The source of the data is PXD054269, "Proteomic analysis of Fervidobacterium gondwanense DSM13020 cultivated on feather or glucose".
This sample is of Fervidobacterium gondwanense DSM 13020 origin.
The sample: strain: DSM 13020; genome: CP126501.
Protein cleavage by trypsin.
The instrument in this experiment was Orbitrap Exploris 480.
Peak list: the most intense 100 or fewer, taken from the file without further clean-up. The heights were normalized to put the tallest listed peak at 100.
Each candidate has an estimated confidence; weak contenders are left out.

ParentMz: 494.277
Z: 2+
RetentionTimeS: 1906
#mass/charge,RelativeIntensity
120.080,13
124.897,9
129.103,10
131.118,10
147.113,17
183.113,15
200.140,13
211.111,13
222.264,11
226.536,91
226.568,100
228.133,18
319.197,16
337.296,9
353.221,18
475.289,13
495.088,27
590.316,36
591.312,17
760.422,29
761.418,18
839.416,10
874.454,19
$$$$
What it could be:
- LNGIDGVTAK (confident, 99%)
Formula: C42H74N12O15; Calculated monoisotopic mass: 986.5397 Da; Share of listed intensity explained: 35%; Backbone bonds with an ion: 6 of 9; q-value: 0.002; Taxon: Fervidobacterium gondwanense; Precursor neutral mass: 986.539 Da
Labelled peaks: 129.103 y1-H2O+, 147.113 y1+, 200.140 a2+, 211.111 b2-NH3+, 228.133 b2+, 319.197 y3+, 475.289 y5+, 590.316 y6+, 760.422 y8+, 874.454 y9+